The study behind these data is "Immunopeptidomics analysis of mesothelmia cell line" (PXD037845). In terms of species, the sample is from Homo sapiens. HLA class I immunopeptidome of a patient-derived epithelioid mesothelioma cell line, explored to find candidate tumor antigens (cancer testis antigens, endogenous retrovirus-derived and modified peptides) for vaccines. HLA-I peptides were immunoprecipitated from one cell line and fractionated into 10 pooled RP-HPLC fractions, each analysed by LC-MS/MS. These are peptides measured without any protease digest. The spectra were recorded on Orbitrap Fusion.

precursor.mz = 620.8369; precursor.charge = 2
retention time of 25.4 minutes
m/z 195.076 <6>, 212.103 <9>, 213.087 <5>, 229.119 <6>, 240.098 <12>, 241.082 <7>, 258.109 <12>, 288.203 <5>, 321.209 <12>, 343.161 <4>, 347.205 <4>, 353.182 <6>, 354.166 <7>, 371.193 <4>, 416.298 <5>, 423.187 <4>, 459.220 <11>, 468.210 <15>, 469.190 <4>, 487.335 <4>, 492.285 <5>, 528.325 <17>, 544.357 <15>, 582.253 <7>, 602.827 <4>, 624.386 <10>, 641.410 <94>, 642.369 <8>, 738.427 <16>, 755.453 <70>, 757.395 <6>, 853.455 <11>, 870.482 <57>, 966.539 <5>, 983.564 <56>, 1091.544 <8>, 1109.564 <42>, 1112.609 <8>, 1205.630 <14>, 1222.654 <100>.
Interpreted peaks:
y2 +RI 288.203
y3 +K 416.298
y4 +A 487.335
y5 +G 544.357
y6 +P 641.410
y6++ 321.209
y7 +N 755.453
y8 +D 870.482
y9 +L 983.564
y9++ 492.285
y10 +E 1112.609
b2 +QE 258.109
b3 +L 371.193
b10 1109.564
y6-NH3 624.386
y7-NH3 738.427
y8-NH3 853.455
y9-NH3 966.539
b2-H2O 240.098
b2-NH3 241.082
b3-H2O 353.182
b3-NH3 354.166
b4-H2O 468.210
b4-NH3 469.190
b5-H2O 582.253
internal-NP 212.103
internal-LD 229.119
internal-LDN 343.161
What it could be:
- QELDNPGAKRI, probability 99%
Mods: none
Chemical formula: C52H89N17O18
Monoisotopic mass: 1239.6571 Da
Protein match: X-ray repair cross-complementing protein 6 (XRCC6, P12956)
Position in protein: 106-116
Protein's organism: Homo sapiens
Residues whose order the peaks leave open: none